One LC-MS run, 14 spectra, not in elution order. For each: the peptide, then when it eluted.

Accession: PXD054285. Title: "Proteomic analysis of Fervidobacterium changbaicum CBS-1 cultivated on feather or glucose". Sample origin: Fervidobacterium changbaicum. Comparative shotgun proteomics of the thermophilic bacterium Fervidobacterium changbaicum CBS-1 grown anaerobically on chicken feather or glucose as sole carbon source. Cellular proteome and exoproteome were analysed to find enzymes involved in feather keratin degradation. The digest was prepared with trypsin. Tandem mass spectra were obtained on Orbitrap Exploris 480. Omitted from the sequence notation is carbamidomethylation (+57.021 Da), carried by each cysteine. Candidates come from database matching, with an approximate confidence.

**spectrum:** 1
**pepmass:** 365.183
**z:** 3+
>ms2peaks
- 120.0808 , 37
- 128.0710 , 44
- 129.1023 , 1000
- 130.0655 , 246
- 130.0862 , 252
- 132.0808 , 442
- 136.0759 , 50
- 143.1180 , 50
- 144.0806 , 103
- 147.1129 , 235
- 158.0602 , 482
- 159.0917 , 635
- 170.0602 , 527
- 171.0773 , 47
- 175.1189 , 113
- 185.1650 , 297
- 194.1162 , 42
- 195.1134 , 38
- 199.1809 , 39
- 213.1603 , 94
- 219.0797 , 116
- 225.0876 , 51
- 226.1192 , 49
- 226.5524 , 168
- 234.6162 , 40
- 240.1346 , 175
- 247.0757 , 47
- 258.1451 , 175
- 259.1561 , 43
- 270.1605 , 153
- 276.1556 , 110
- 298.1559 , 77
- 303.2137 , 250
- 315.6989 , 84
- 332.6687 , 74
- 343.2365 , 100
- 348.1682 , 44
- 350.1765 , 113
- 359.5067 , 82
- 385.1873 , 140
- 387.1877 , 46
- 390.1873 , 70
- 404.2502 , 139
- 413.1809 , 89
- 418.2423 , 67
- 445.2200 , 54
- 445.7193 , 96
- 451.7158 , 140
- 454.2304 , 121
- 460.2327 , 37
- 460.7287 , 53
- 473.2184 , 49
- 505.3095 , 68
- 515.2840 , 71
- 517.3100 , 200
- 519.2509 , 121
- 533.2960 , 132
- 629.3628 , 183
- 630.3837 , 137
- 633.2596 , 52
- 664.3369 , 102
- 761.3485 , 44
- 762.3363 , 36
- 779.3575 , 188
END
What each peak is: 129.10 y1-H2O, 130.07 y2-NH3^2, 130.09 y1-NH3, 147.11 y1, 159.09 Imm-W, 194.12 y3-NH3^2, 258.15 y2-H2O, 276.16 y2, 298.16 b2-NH3, 332.67 y5^2, 359.51 precursor-NH3^3, 387.19 internal EKE, 390.19 y6^2, 404.25 y3, 413.18 b3-NH3, 445.22 y7-H2O^2, 445.72 y7-NH3^2, 454.23 y7^2, 515.28 y4-H2O, 533.30 y4, 664.34 y5, 761.35 y6-H2O, 762.34 y6-NH3, 779.36 y6
Proposed peptide: WKDMEKEK - near certain, 99%
Retention time: 13.7 min

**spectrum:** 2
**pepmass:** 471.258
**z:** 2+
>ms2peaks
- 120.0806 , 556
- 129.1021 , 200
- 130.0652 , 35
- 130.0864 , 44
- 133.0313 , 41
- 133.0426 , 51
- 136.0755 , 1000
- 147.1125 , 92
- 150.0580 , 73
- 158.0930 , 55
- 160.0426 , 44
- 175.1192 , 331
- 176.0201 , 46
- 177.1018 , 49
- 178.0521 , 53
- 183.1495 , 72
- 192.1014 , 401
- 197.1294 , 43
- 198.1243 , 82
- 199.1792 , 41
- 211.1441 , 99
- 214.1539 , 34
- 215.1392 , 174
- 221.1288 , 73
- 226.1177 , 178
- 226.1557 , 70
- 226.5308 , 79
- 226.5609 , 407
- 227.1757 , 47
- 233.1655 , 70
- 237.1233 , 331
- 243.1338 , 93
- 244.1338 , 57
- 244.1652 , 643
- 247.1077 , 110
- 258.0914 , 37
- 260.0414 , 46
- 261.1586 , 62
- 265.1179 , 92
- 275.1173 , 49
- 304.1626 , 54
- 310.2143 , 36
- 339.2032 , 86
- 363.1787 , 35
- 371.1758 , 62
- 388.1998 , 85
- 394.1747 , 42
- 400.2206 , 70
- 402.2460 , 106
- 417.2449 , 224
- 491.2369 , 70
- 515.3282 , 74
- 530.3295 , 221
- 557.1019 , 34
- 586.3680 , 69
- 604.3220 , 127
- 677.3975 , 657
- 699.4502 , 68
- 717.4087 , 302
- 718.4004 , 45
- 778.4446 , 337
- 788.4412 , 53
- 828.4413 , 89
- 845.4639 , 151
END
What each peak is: 120.08 Imm-F, 136.08 Imm-Y, 158.09 y1-NH3, 175.12 y1, 199.18 internal IL-CO, 215.14 internal LE-CO, 227.18 internal IL, 233.17 internal FI-CO, 237.12 a2, 243.13 internal LE, 247.11 b2-H2O, 261.16 internal FI, 265.12 b2, 304.16 y2, 339.20 y5^2, 394.17 b3-H2O, 400.22 y3-NH3, 417.24 y3, 530.33 y4, 677.40 y5, 778.44 y6
Proposed peptide: YTFILER - near certain, 99%
Retention time: 64.3 min

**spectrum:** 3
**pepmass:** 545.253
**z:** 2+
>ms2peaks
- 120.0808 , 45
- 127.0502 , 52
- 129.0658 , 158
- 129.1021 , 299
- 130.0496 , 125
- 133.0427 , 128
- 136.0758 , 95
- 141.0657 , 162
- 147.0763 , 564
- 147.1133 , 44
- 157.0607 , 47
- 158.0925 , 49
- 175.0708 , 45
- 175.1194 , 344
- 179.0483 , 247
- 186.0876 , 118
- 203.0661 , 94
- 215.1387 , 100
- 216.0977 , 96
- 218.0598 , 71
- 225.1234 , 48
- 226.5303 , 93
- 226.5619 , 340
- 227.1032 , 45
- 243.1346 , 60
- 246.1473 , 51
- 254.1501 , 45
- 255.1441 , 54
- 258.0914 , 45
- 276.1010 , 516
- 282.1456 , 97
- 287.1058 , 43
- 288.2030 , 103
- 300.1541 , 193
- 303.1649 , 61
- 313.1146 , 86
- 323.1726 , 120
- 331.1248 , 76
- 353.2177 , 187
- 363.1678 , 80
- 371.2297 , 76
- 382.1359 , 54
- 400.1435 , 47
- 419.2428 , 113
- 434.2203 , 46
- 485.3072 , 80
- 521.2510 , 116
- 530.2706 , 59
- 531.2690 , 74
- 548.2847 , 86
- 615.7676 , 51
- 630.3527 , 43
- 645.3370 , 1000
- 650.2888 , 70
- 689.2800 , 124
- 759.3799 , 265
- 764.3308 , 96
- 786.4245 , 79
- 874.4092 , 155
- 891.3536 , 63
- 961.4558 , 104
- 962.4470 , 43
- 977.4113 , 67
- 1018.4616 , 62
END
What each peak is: 129.07 b2, 158.09 y1-NH3, 175.12 y1, 216.10 b3, 288.20 y2, 313.11 b4-H2O, 323.17 y5^2, 331.12 b4, 419.24 y3, 530.27 y4-H2O, 548.28 y4, 645.34 y5, 759.38 y6, 874.41 y7, 1018.46 y9
Proposed peptide: AGSDNPEMIR - near certain, 99%
Retention time: 25.6 min

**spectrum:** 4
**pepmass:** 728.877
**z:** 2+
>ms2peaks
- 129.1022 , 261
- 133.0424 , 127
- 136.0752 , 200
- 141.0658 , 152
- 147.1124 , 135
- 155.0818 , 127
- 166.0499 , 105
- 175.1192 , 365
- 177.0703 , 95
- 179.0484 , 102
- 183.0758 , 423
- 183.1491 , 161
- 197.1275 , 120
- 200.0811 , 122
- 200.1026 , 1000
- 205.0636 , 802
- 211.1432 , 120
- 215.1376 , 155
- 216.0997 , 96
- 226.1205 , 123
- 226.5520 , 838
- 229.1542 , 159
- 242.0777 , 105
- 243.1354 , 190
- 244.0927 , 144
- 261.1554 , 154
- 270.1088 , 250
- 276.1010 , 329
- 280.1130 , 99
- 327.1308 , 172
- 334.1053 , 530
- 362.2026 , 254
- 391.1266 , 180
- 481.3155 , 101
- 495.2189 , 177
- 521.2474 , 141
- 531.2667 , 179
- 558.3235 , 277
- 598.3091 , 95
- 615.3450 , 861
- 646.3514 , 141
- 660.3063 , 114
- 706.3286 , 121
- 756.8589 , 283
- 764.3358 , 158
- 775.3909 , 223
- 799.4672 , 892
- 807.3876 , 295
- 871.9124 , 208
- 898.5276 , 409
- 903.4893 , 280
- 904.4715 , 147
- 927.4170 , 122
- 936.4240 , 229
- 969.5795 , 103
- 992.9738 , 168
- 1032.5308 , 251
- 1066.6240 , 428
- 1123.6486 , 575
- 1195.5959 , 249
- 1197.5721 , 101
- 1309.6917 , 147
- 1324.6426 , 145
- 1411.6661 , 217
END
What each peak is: 129.10 y1-H2O, 141.07 b2-CH4SO, 147.11 y1, 177.07 a2, 205.06 b2, 226.12 internal GPA, 244.09 internal GEG, 261.16 y2, 270.11 b3-CH4SO, 327.13 b4-CH4SO, 334.11 b3, 362.20 y3, 391.13 b4, 495.22 b6-CH4SO, 558.32 y5, 615.35 y6, 646.35 y14-H2O^2, 799.47 y8, 898.53 y9, 969.58 y10, 1066.62 y11, 1123.65 y12
Proposed peptide: M(+15.99)GEGPAVAIGPVTNK - near certain, 99%
Retention time: 47.7 min

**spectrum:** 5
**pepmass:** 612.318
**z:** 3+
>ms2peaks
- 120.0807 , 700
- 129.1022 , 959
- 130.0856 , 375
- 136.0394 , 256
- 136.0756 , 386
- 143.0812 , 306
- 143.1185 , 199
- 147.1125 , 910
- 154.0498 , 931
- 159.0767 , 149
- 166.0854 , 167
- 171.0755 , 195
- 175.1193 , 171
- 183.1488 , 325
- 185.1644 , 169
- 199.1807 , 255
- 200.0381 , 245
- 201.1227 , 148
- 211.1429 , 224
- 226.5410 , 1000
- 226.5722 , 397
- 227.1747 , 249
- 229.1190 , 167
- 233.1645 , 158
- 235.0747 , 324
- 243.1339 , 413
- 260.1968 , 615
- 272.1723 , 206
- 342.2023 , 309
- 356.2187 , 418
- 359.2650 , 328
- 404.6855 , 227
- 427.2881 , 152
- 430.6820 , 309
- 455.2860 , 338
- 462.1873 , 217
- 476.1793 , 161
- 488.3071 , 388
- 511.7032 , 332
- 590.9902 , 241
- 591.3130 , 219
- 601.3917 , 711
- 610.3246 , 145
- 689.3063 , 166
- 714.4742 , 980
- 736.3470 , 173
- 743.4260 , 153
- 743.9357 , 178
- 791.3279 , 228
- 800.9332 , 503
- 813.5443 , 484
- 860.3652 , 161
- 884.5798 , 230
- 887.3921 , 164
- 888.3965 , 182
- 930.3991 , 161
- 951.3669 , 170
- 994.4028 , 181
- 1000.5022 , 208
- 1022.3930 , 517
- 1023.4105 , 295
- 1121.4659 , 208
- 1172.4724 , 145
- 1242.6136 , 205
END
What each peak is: 129.10 y1-H2O, 130.09 y1-NH3, 147.11 y1, 171.08 b2-CH4SO, 235.07 b2, 260.20 y2, 342.20 internal IEV, 356.22 internal IIE, 359.27 y3, 455.29 internal VIIE, 488.31 y4, 511.70 b9^2, 601.39 y5, 714.47 y6, 743.43 y13^2, 791.33 b7, 800.93 y14^2, 813.54 y7, 884.58 y8, 951.37 b8, 994.40 a9, 1022.39 b9, 1121.47 b10
Proposed peptide: SM(+15.99)DDRIGCAVIIEVLK - near certain, 99%
Retention time: 80.8 min

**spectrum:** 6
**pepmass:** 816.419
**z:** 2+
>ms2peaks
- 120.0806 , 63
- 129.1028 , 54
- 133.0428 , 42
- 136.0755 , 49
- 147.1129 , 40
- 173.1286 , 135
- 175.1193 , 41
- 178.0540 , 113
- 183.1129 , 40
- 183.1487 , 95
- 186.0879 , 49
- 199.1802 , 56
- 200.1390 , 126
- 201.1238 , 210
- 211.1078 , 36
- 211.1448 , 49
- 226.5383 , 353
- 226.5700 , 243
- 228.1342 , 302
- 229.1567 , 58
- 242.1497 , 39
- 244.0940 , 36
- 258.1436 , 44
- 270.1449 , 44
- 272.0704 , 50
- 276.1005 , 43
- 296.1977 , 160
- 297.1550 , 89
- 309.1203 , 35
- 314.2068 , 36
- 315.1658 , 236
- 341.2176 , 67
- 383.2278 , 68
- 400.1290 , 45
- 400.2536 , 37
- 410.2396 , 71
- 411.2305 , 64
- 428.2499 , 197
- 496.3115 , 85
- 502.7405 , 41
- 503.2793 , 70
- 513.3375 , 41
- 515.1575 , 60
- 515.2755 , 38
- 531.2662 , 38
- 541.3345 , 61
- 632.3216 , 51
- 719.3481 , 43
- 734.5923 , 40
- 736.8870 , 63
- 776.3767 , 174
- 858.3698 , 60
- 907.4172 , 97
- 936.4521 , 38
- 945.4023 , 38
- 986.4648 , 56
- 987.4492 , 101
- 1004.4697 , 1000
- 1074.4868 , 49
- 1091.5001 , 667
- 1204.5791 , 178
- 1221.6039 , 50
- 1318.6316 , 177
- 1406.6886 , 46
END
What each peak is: 129.10 y1-H2O, 147.11 y1, 173.13 a2, 183.11 b2-H2O, 200.14 internal IN-CO, 201.12 b2, 228.13 internal IN, 244.09 internal EN, 258.14 y2-H2O, 276.10 internal MGS, 296.20 b3-H2O, 297.16 internal SIN-H2O, 314.21 b3, 315.17 internal SIN, 341.22 internal INL, 400.25 a4, 410.24 b4-H2O, 411.23 b4-NH3, 428.25 b4, 502.74 y9^2, 503.28 y4, 513.34 a5, 541.33 b5, 632.32 y5, 719.35 y6, 776.38 y7, 907.42 y8, 986.46 y9-H2O, 987.45 y9-NH3, 1004.47 y9, 1074.49 y10-NH3, 1091.50 y10, 1204.58 y11, 1318.63 y12
Proposed peptide: LSINLSPMGSENLEK - near certain, 99%
Retention time: 73.9 min

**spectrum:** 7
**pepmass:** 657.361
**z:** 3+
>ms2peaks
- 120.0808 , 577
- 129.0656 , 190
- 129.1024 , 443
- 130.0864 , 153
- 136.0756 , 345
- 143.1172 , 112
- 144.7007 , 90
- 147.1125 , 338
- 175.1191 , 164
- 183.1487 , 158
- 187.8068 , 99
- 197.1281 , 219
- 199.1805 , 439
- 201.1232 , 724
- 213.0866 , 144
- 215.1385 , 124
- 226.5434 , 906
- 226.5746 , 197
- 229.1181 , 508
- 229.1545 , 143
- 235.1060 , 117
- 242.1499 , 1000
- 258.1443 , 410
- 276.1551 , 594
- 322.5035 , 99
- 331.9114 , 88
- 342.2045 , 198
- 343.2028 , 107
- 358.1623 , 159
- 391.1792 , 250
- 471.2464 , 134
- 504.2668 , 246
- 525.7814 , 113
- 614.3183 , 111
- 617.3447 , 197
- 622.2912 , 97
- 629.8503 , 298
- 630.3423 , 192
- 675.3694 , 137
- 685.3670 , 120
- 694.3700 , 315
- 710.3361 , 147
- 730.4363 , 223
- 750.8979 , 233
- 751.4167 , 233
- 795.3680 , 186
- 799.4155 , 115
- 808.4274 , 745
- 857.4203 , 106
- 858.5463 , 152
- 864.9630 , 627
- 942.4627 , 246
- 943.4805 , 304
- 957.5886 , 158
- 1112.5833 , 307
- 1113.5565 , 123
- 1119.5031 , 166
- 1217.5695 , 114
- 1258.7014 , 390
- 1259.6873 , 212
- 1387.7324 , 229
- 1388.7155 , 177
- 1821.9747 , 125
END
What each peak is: 129.07 b2, 129.10 y1-H2O, 130.09 y1-NH3, 147.11 y1, 201.12 internal LD-CO, 229.12 internal LD, 242.15 b3, 258.14 y2-H2O, 276.16 y2, 342.20 internal ILD, 358.16 internal DIE, 391.18 y3, 471.25 internal LDIE, 504.27 y4, 617.34 y5, 629.85 y11^2, 685.37 y12-H2O^2, 694.37 y12^2, 730.44 y6, 750.90 y13^2, 799.42 y14-H2O^2, 808.43 y14^2, 858.55 y7, 864.96 y15^2, 957.59 y8, 1258.70 y11, 1387.73 y12
Proposed peptide: GAILDIEGDEVKIILDEK - near certain, 99%
Retention time: 92.9 min

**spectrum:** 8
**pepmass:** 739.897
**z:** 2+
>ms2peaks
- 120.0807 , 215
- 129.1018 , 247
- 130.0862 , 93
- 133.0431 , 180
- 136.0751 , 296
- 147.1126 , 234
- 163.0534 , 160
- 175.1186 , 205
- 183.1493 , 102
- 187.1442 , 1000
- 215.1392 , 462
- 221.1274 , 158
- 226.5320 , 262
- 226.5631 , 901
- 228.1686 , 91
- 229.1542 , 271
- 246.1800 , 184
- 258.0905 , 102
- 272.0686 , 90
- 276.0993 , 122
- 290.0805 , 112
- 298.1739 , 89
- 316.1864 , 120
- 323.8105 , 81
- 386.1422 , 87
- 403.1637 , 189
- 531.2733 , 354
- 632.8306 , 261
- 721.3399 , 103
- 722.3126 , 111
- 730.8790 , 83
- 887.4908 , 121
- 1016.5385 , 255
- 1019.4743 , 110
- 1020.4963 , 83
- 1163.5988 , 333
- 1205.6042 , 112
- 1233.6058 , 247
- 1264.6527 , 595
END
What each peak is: 120.08 Imm-F, 129.10 y1-H2O, 130.09 y1-NH3, 147.11 y1, 187.14 a2, 215.14 b2, 228.17 y2-H2O, 229.15 y2-NH3, 246.18 y2, 298.17 b3-H2O, 316.19 b3, 632.83 y10^2, 721.34 b6, 887.49 y7, 1016.54 y8, 1163.60 y9, 1233.61 b10, 1264.65 y10
Proposed peptide: TLTFEELRNEVK - near certain, 99%
Retention time: 62.2 min

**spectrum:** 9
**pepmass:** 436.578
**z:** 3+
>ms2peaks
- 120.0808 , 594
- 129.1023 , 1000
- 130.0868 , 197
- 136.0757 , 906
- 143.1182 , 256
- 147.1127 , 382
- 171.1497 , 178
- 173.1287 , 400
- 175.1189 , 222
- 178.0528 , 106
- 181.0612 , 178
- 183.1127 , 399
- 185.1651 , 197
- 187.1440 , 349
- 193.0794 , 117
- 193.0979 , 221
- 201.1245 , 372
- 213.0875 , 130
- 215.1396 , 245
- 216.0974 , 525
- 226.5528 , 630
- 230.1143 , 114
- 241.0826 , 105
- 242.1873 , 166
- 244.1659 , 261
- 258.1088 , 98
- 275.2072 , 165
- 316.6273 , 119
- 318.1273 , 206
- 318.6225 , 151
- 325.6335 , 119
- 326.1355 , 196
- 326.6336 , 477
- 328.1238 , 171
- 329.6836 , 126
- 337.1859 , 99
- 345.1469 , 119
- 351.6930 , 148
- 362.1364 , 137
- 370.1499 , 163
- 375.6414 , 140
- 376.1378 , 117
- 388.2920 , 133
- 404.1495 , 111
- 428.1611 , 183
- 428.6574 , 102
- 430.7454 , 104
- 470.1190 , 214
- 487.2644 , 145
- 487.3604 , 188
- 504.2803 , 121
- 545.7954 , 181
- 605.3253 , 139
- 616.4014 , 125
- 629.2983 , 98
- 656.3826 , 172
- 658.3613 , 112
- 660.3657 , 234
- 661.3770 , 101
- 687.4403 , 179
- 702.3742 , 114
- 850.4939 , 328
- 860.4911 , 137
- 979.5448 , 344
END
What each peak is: 129.10 y1-H2O, 130.09 y1-NH3, 136.08 Imm-Y, 147.11 y1, 173.13 a2, 183.11 b2-H2O, 201.12 b2, 275.21 y2, 388.29 y3, 487.36 y4, 545.80 y9-NH3^2, 616.40 y5, 687.44 y6, 979.54 y8
Proposed peptide: ISQEYAEVLKK - near certain, 99%
Retention time: 36.7 min

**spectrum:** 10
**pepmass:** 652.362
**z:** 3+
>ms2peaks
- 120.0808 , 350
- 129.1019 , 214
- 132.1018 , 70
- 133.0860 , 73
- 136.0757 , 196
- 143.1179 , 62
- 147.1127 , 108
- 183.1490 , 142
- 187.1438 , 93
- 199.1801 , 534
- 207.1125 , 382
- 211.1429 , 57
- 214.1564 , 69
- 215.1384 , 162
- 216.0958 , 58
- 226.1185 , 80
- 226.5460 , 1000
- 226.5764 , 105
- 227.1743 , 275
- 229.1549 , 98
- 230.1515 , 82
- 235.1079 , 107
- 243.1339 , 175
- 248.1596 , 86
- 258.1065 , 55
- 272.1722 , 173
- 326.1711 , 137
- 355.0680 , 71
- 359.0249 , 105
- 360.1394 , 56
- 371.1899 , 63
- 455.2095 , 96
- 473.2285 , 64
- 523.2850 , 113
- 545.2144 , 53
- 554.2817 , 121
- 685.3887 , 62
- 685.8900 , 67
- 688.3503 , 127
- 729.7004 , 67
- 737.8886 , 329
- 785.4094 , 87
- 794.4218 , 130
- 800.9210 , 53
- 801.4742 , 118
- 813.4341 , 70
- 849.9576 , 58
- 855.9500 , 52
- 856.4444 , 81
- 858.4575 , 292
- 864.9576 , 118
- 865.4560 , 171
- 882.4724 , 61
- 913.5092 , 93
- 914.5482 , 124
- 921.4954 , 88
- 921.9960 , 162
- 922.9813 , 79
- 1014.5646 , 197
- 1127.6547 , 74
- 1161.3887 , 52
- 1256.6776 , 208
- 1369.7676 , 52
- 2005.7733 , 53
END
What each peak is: 120.08 Imm-F, 129.10 y1-H2O, 136.08 Imm-Y, 147.11 y1, 199.18 a2, 227.17 b2, 230.15 y2-H2O, 248.16 y2, 360.14 internal EET, 523.29 y4, 685.39 y11^2, 685.89 y11^2 iso1, 785.41 y6, 855.95 y14-H2O^2, 856.44 y14-NH3^2, 864.96 y14^2, 865.46 y14^2 iso1, 913.51 y7, 921.50 y15^2, 922.00 y15^2 iso1, 1014.56 y8, 1127.65 y9, 1256.68 y10, 1369.77 y11
Proposed peptide: ILEETIELTKYVFQTK - near certain, 99%
Retention time: 93.3 min

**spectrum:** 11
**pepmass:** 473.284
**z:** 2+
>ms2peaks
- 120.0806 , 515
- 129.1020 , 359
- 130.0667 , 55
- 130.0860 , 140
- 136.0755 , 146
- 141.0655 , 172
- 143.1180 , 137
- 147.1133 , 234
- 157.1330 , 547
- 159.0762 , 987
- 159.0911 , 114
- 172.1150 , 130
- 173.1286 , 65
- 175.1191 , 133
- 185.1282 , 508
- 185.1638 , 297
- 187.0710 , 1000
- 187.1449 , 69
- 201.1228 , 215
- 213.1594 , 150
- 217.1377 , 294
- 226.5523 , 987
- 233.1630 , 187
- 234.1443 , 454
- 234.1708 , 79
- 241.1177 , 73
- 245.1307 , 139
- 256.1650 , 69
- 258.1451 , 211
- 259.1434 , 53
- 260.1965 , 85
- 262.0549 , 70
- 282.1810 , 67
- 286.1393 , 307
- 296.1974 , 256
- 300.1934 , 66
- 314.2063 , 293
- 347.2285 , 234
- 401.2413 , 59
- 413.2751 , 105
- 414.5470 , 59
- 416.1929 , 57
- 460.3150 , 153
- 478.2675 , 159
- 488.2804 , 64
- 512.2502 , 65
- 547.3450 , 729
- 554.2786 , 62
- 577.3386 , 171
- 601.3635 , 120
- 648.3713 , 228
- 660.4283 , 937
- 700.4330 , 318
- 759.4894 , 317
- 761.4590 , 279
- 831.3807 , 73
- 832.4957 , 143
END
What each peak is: 129.10 y1-H2O, 130.09 y1-NH3, 147.11 y1, 159.08 a2, 173.13 internal IS-CO, 185.16 internal VI-CO, 187.07 b2, 201.12 internal IS, 213.16 internal VI, 234.14 y2, 258.15 a3, 282.18 internal VIS-H2O, 286.14 b3, 296.20 internal ISL-H2O, 300.19 internal VIS, 314.21 internal ISL, 347.23 y3, 401.24 internal SLLS, 413.28 internal VISL, 460.32 y4, 547.35 y5, 660.43 y6, 759.49 y7
Proposed peptide: DAVISLLSK - near certain, 99%
Retention time: 72.0 min

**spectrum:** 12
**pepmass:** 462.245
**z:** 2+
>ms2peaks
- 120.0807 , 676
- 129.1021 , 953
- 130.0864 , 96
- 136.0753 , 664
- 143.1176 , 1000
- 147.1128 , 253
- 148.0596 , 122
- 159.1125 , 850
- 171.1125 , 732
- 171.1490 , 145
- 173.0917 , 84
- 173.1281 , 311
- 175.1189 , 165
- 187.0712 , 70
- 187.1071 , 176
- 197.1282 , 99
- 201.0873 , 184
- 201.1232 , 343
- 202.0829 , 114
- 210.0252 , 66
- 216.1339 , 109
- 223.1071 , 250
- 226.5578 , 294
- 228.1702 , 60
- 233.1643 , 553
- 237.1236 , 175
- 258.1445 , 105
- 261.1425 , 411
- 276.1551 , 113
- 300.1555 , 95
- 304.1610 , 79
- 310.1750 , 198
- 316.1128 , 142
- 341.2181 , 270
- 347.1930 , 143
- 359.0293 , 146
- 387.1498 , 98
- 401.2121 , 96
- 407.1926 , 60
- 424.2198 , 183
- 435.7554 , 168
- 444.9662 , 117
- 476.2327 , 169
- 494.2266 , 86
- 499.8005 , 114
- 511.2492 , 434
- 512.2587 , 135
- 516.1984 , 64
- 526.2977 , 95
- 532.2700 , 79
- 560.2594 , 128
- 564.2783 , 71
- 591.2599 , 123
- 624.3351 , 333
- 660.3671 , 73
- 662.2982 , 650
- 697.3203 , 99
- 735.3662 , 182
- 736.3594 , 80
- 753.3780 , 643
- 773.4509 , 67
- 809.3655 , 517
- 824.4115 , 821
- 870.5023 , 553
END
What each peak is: 129.10 y1-H2O, 130.09 y1-NH3, 136.08 Imm-Y, 143.12 a2, 147.11 y1, 171.11 b2, 300.16 b3, 304.16 y5-NH3^2, 310.18 y2, 407.19 y3-NH3, 424.22 y3, 494.23 y4-NH3, 511.25 y4, 624.34 y5, 735.37 y6-H2O, 736.36 y6-NH3, 753.38 y6, 824.41 y7
Proposed peptide: VAELSNYK - near certain, 99%
Probable co-eluting peptide: SVVVKPLKVEER, charge 3, m/z 461.62; its peaks: 175.12 y1, 187.11 b2, 532.27 y4, 660.37 y5, 773.45 y6, 870.50 y7
Retention time: 25.8 min

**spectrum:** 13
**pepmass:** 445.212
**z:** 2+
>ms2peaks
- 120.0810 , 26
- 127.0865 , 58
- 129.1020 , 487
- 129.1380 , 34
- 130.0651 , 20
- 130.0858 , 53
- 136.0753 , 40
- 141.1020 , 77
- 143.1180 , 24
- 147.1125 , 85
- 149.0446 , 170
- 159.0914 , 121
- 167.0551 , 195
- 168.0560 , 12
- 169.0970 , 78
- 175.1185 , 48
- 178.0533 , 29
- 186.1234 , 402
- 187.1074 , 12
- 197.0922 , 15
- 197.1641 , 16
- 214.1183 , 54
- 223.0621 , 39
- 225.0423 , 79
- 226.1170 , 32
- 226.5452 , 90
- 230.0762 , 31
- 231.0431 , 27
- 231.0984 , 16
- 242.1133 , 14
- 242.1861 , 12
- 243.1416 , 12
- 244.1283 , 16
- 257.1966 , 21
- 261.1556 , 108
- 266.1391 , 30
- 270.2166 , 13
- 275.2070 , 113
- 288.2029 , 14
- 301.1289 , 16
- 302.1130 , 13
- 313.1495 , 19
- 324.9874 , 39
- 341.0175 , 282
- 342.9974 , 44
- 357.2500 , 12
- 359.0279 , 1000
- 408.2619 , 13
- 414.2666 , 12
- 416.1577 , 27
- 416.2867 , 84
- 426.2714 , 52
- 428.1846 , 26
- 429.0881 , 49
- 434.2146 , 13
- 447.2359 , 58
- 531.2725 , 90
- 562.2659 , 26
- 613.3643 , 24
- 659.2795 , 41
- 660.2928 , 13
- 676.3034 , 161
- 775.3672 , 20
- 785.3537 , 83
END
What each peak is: 129.10 y1-H2O, 130.09 y1-NH3, 147.11 y1, 159.09 Imm-W, 186.12 a2, 197.09 b2-NH3, 214.12 b2, 244.13 y2-NH3, 261.16 y2, 416.16 internal NDW, 447.24 y3, 562.27 y4, 659.28 y5-NH3, 676.30 y5, 775.37 y6
Proposed peptide: NVNDWNK - near certain, 99%
Retention time: 20.7 min

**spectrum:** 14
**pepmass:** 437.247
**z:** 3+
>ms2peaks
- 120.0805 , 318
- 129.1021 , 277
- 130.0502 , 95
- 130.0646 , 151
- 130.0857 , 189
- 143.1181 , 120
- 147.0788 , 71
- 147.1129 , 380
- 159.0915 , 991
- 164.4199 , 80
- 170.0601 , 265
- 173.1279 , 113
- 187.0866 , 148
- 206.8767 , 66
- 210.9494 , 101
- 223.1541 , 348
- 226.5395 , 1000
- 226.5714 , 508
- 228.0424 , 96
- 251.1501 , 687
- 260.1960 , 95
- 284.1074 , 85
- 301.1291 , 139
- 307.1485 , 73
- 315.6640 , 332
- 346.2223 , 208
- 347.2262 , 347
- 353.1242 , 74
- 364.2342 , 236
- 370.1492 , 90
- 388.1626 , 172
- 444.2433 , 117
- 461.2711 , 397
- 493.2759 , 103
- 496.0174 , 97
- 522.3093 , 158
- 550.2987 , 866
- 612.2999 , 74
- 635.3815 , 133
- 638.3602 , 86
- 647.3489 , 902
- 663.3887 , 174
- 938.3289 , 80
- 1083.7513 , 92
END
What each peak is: 129.10 y1-H2O, 130.09 y1-NH3, 147.11 y1, 159.09 Imm-W, 223.15 a2, 251.15 b2, 260.20 y2, 301.13 internal WN, 315.66 y5-NH3^2, 346.22 b3-H2O, 347.23 y3, 364.23 b3, 370.15 internal WNS-H2O, 388.16 internal WNS, 444.24 y4-NH3, 461.27 y4, 493.28 b4, 550.30 b5, 647.35 y5, 663.39 b6
Proposed peptide: HLLEGIWNSLK - near certain, 99%
Retention time: 77.9 min